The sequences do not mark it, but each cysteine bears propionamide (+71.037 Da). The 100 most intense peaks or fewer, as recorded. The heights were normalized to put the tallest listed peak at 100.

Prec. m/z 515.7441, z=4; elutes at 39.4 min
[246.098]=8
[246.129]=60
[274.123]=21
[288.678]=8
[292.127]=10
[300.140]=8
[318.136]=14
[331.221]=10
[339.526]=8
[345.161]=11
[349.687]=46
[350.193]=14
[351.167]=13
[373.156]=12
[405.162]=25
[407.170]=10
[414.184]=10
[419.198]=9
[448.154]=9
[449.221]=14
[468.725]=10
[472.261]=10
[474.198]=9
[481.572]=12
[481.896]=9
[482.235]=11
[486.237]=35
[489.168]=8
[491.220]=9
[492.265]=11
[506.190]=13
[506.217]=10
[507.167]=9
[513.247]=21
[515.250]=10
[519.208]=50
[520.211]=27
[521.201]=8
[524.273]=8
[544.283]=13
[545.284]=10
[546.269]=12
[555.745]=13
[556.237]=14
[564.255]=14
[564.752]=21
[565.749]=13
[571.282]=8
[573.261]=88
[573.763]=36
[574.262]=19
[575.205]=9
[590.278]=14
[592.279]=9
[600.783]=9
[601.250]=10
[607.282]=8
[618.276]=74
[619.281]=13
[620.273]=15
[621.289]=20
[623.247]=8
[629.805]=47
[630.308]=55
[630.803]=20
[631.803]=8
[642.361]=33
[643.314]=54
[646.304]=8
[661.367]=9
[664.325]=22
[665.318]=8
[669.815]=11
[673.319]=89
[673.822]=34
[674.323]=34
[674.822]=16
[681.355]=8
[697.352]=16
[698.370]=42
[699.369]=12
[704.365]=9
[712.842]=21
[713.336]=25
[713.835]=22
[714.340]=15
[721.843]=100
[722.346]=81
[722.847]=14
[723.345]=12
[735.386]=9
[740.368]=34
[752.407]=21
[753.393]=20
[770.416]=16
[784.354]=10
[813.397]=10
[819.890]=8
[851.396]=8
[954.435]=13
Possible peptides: {"CVMNVPSLCGTDHTERR": "99%"}
Modified residues: only the fixed ones
Elemental formula: C82H138N28O28S3
Intensity explained: 65%
Bond coverage: 11 of 16
Protein match: Protein kinase C beta type (PRKCB, P05771)
Position in protein: 143-159
Organism: Homo sapiens
Labelled peaks:
* 246.129 = a2
* 274.123 = b2
* 331.221 = y2
* 345.161 = internal VMN
* 349.687 = y5^2
* 350.193 = y5^2 M+1
* 405.162 = b3
* 448.154 = internal CGTD
* 449.221 = y11^3
* 481.572 = y12^3
* 486.237 = y8^2
* 519.208 = b4
* 520.211 = b4 M+1
* 544.283 = y4-17
* 564.255 = y9-18^2
* 564.752 = y9-17^2
* 573.261 = y9^2
* 573.763 = y9^2 M+1
* 574.262 = y9^2 M+2
* 590.278 = a5
* 601.250 = b5-17
* 618.276 = b5
* 619.281 = b5 M+1
* 621.289 = y10-17^2
* 629.805 = y10^2
* 630.308 = y10^2 M+1
* 673.319 = y11^2
* 673.822 = y11^2 M+1
* 674.323 = y11^2 M+2
* 674.822 = y11^2 M+3
* 698.370 = y5
* 699.369 = y5 M+1
* 712.842 = y12-18^2
* 713.336 = y12-17^2
* 713.835 = y12-17^2 M+1
* 714.340 = y12-17^2 M+2
* 721.843 = y12^2
* 722.346 = y12^2 M+1
* 722.847 = y12^2 M+2
* 723.345 = y12^2 M+3
* 784.354 = b7-18
* 813.397 = y6
* 819.890 = y14-17^2
* 954.435 = y8-17

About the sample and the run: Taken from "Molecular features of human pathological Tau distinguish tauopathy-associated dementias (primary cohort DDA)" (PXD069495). Sampled organism(s): Homo sapiens. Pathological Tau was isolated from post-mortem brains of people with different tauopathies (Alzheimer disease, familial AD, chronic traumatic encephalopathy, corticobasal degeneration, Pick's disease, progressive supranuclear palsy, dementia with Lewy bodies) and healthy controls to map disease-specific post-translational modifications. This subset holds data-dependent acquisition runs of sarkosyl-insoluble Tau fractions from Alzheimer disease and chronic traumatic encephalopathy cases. Sample details: material: cerebral cortex; clinical group: Alzheimer disease; extract: sarkosyl-insoluble fraction. Protease for the digest: trypsin. Spectra were acquired on timsTOF Pro.